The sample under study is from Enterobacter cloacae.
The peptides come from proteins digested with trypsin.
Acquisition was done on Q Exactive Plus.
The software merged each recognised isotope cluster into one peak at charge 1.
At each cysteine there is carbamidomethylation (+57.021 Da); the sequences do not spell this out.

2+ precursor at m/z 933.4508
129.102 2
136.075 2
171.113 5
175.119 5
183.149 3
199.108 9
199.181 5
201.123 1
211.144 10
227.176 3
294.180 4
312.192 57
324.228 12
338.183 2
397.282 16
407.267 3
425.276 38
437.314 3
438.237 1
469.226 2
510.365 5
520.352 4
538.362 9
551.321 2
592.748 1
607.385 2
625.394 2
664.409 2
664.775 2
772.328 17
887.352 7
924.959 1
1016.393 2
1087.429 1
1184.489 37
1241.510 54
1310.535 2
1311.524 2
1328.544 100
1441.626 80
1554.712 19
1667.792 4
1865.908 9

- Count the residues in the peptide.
  Residues: 17.

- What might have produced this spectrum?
  TPLIISGPAEDSSEMYR (0.99)

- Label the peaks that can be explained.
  {"175.119": "y1", "338.183": "y2", "469.226": "y3", "772.328": "y6", "887.352": "y7", "1016.393": "y8", "1087.429": "y9", "1184.489": "y10", "592.748": "y10(2+)", "1241.510": "y11", "1328.544": "y12", "664.775": "y12(2+)", "1441.626": "y13", "1554.712": "y14", "1667.792": "y15", "199.108": "b2", "312.192": "b3", "425.276": "b4", "538.362": "b5", "625.394": "b6", "1310.535": "y12-18", "1311.524": "y12-17", "294.180": "b3-18", "407.267": "b4-18", "520.352": "b5-18", "607.385": "b6-18", "664.409": "b7-18", "171.113": "a2", "397.282": "a4", "510.365": "a5", "1865.908": "parent", "183.149": "int(PL-28)", "199.181": "int(LI-28)", "201.123": "int(IS)", "211.144": "int(PL)", "227.176": "int(LI)", "324.228": "int(PLI)", "437.314": "int(PLII)", "136.075": "imm(Y)"}

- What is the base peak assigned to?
  m/z 1328.544 is identified as y12, representing the last 12 residues (SGPAEDSSEMYR), charge 1+.

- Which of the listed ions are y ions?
  y1, y2, y3, y6, y7, y8, y9, y10, y11, y12, y13, y14 and y15.